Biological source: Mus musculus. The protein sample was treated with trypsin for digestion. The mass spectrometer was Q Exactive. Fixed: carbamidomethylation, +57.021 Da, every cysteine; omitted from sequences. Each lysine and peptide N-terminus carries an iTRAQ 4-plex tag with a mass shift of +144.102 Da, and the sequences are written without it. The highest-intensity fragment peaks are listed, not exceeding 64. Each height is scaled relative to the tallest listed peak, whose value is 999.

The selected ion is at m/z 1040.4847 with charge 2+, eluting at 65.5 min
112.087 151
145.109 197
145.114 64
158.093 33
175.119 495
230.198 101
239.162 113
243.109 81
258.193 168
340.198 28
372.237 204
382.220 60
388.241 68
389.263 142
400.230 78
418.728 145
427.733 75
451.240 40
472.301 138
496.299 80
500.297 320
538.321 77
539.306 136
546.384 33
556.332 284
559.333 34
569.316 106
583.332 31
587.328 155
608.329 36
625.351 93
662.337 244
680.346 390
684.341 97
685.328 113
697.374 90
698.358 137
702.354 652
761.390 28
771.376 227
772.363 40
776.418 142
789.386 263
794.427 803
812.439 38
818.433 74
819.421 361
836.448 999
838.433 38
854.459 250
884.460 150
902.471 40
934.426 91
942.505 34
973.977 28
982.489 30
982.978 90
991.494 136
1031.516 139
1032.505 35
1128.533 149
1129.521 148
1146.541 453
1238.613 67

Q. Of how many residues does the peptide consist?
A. 17 residues in total.

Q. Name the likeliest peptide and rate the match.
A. LNQSDSIEDPNS[Phospho]PAGRR (confidence 99%)

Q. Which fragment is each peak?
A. y1+ at 175.119; y3+ at 388.241; y5+ at 556.332; y8+ at 934.426; b1+ at 258.193; b2+ at 372.237; b3+ at 500.297; b4+ at 587.328; b5+ at 702.354; b6+ at 789.386; b7+ at 902.471; b8+ at 1031.516; b9+ at 1146.541; y1-NH3+ at 158.093; y5-NH3+ at 539.306; y6-H3PO4+ at 625.351; y8-H3PO4+ at 836.448; y8-H3PO4++ at 418.728; b4-H2O+ at 569.316; b5-H2O+ at 684.341; b5-NH3+ at 685.328; b6-H2O+ at 771.376; b6-NH3+ at 772.363; b7-H2O+ at 884.460; b9-H2O+ at 1128.533; b9-NH3+ at 1129.521; a1+ at 230.198; a3+ at 472.301; a4+ at 559.333; a6+ at 761.390; p-H3PO4++ at 991.494; int. NQ at 243.109; int. PAGR at 382.220; Imm-R-NH3 at 112.087; cleaved tag at 145.109

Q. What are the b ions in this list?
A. b1, b2, b3, b4, b5, b6, b7, b8 and b9.